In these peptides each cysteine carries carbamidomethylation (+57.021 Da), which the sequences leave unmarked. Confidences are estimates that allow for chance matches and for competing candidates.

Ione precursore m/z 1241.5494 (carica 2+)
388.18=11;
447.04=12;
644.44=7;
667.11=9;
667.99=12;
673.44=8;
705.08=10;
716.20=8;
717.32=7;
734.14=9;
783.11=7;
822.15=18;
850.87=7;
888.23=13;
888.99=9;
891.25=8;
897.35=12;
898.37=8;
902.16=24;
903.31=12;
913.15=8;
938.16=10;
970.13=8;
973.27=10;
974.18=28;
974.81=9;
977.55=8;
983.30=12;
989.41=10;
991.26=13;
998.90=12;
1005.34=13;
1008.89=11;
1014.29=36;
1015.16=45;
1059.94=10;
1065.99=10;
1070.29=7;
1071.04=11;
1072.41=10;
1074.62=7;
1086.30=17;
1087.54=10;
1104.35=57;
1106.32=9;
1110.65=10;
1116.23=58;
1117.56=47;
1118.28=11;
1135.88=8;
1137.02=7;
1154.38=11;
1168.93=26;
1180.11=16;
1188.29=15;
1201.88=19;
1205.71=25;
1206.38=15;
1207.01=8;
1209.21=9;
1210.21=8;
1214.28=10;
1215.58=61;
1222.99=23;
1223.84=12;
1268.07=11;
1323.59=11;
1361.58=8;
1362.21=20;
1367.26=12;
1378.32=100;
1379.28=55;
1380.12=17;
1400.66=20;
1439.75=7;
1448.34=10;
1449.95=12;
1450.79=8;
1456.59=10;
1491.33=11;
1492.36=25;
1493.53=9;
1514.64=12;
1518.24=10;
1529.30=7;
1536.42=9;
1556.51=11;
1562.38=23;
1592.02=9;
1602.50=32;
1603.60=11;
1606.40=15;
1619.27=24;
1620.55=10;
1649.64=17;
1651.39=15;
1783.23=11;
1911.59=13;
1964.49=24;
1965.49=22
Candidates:
* SAEMVTDEGAIYVTSNM(ox)GYNWK [99%]
Formula: C107H160N26O38S2
Backbone bonds with an ion: 11 of 21
Protein match: Photosystem II stability/assembly factor (KP509_10G037400, A0A8T2U0Z2)
Species: Ceratopteris richardii
Residues the ladder does not order: S1-V5, T6-D7, S15-M17, G18-Y19, N20-K22
Fragment ions: 447.04 [y3]; 667.11 [y5]; 1015.16 [y8]; 1116.23 [y9]; 1215.58 [y10]; 1378.32 [y11]; 1491.33 [y12]; 1562.38 [y13]; 1619.27 [y14]; 1964.49 [y17]; 734.14 [b7]; 991.26 [b10]; 1104.35 [b11]; 1602.50 [y14-17]; 716.20 [b7-18]; 902.16 [b9-18]; 973.27 [b10-18]; 1086.30 [b11-18]; 1536.42 [b15-18]; 1651.39 [b16-17]; 903.31 [b9-18 isotope]; 1379.28 [y11 isotope]; 1603.60 [y14-17 isotope]; 1965.49 [y17 isotope]

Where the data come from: Sample: Ceratopteris richardii. Native protein complexes of fern (Ceratopteris richardii) frond extract were separated by size exclusion chromatography to profile co-fractionating proteins. Runs are consecutive fractions of a single separation, with no treatment comparison. Sample details: run type: fraction series; material: frond extract; extract: native extract, size exclusion chromatography. Proteins were proteolysed with trypsin. Spectrometer: Orbitrap Fusion. MS2 resolution: low (0.5 m/z tolerance).